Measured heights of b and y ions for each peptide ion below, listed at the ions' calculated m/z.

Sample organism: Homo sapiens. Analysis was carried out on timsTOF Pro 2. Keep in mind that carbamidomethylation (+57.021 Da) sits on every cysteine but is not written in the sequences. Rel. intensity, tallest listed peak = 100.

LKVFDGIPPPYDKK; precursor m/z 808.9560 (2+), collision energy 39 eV
242.186	41	b2
341.255	24	b3
488.323	35	b4
553.298	27	y4
603.350	32	b5
650.351	11	y5
660.372	24	b6
747.404	100	y6
773.456	79	b7
844.456	58	y7
870.508	40	b8
957.540	11	y8
1014.562	32	y9
1129.589	24	y10
1276.657	12	y11
1342.704	58	b12
1375.726	26	y12

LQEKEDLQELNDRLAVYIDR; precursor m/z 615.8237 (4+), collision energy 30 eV
242.150	15	b2
371.193	24	b3
372.182	57	b6++
403.230	100	y3
428.724	23	b7++
492.753	51	b8++
499.287	47	b4
503.296	16	y8++
557.275	37	b9++
566.293	40	y4
617.831	68	y10++
665.362	33	y5
674.373	19	y11++
736.399	14	y6
738.894	55	y12++
743.357	30	b6
802.923	49	y13++
849.483	20	y7
856.441	31	b7
859.465	55	y14++
898.463	52	b15++
916.979	48	y15++
981.500	50	y16++
1226.626	30	b10

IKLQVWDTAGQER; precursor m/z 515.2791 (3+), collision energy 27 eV
291.702	39	b5++
432.220	45	y3
481.720	30	y8++
483.329	36	b4
489.242	62	y4
556.809	7	b10++
560.279	8	y5
582.397	27	b5
661.326	31	y6
776.353	100	y7
883.504	25	b7
962.433	24	y8

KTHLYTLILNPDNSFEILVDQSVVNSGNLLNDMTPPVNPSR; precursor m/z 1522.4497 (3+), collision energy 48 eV
766.421	59	y7
1083.656	26	b9
1120.060	100	y21++
1321.197	97	b23++
1340.663	82	y12
1409.779	26	b12
1523.822	92	b13

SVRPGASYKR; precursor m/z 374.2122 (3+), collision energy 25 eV
249.145	75	b5++
343.209	17	b3
440.262	76	b4
466.277	28	y3
467.764	43	y8++
497.283	51	b5
553.309	14	y4
568.320	100	b6
624.346	53	y5
681.368	33	y6
778.421	78	y7

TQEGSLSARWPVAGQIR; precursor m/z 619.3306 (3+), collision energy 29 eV
230.114	20	b2
359.156	5	b3
465.736	9	b9++
473.283	11	y4
541.815	15	y9++
544.320	4	y5
577.333	13	y10++
620.849	35	y11++
643.389	14	y6
677.391	25	y12++
720.907	5	y13++
740.441	4	y7
749.418	100	y14++
813.939	43	y15++

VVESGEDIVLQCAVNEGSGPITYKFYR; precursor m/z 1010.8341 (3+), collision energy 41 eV
415.219	96	b4
601.283	74	b6
931.449	46	y16++
995.478	80	y17++
1052.020	59	y18++
1087.594	74	y8
1101.554	26	y19++
1158.096	65	y20++
1280.131	50	y22++
1308.642	70	y23++
1352.158	24	y24++
1416.679	100	y25++
1417.711	61	y12

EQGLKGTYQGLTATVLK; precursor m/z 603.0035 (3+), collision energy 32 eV
260.197	52	y2
316.703	14	y6++
359.265	15	y3
460.313	52	y4
531.350	85	y5
556.309	16	b5
613.330	29	b6
632.398	100	y6
690.398	13	y13++
714.378	37	b7
745.482	15	y7
802.503	63	y8
930.562	57	y9
1194.673	28	y11

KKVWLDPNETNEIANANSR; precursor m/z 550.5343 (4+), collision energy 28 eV
262.151	64	y2
356.266	17	b3
376.194	11	y3
385.732	48	b6++
447.231	76	y4
491.279	50	b8++
542.345	18	b4
555.801	43	b9++
561.274	56	y5
606.325	38	b10++
632.311	100	y6
655.429	38	b5
663.346	30	b11++
727.867	31	b12++
745.395	26	y7
770.456	28	b6
784.409	32	b13++
874.438	8	y8
981.552	37	b8
988.481	30	y9
1110.594	31	b9
1325.685	19	b11
1454.727	9	b12

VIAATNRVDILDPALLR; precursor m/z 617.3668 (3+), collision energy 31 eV
213.160	43	b2
284.197	41	b3
288.203	70	y2
472.324	28	y4
569.377	100	y5
684.404	24	y6
726.426	15	b7
748.433	40	y13++
783.952	57	y14++
797.488	57	y7
819.470	46	y15++
910.572	75	y8
940.521	10	b9
1053.605	44	b10

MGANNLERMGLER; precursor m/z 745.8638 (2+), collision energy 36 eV
374.149	21	b4
601.276	48	b6
605.308	100	y5
730.319	50	b7
761.409	21	y6
1074.482	85	b10
1316.609	77	b12

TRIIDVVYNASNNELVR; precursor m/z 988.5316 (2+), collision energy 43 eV
387.271	16	y3
599.351	63	b5
698.420	100	b6
960.551	34	b8
1074.594	53	b9
1145.631	37	b10
1232.663	17	b11
1377.712	16	y12